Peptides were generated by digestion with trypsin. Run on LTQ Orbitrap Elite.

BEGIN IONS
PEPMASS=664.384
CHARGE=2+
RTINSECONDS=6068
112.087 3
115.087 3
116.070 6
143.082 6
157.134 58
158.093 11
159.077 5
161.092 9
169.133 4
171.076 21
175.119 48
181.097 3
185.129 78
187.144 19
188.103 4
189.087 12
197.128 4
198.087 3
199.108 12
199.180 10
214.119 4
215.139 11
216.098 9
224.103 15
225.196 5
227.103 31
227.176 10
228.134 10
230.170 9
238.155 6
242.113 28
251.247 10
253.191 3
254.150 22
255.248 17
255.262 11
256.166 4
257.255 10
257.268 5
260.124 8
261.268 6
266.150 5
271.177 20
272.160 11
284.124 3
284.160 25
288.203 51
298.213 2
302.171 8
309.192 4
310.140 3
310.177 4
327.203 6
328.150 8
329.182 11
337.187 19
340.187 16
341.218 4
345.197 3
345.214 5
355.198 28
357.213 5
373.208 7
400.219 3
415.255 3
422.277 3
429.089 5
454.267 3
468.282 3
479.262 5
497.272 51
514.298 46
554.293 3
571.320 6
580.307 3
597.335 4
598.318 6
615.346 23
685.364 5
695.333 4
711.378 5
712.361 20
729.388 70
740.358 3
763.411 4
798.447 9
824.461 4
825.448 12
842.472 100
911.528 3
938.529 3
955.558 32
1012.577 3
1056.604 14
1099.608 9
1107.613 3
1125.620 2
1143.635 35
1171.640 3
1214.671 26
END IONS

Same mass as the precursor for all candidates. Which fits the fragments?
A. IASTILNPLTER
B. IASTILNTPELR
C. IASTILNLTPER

Candidate B, IASTILNTPELR.

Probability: 99%
Annotation: {"y1": 175.119, "y2": 288.203, "y4": 514.298, "y5": 615.346, "y6": 729.388, "y7": 842.472, "y8": 955.558, "y9": 1056.604, "y10": 1143.635, "y11": 1214.671, "b2": 185.129, "b3": 272.160, "b4": 373.208, "b9": 911.528, "y1-NH3": 158.093, "y2-NH3": 271.177, "y3-NH3": 400.219, "y4-NH3": 497.272, "y5-H2O": 597.335, "y5-NH3": 598.318, "y6-H2O": 711.378, "y6-NH3": 712.361, "y7-H2O": 824.461, "y7-NH3": 825.448, "y8-NH3": 938.529, "y10-H2O": 1125.620, "b3-H2O": 254.150, "b4-H2O": 355.198, "b5-H2O": 468.282, "a2": 157.134, "a4": 345.214, "AS internal": 159.077, "ST-CO internal": 161.092, "ST-H2O internal": 171.076, "TP-H2O internal": 181.097, "TI-CO internal": 187.144, "NT-CO internal": 188.103, "ST internal": 189.087, "TI-H2O internal": 197.128, "NT-H2O internal": 198.087, "TP internal": 199.108, "IL-CO internal": 199.180, "TI internal": 215.139, "NT internal": 216.098, "PE internal": 227.103, "IL internal": 227.176, "LN internal": 228.134, "AST-H2O internal": 242.113, "AST internal": 260.124, "STI-H2O internal": 284.160, "STI internal": 302.171, "TPE-H2O internal": 310.140, "TPE internal": 328.150, "LNT internal": 329.182, "PEL internal": 340.187, "ILN internal": 341.218, "STIL internal": 415.255, "imm(R-NH3)": 112.087}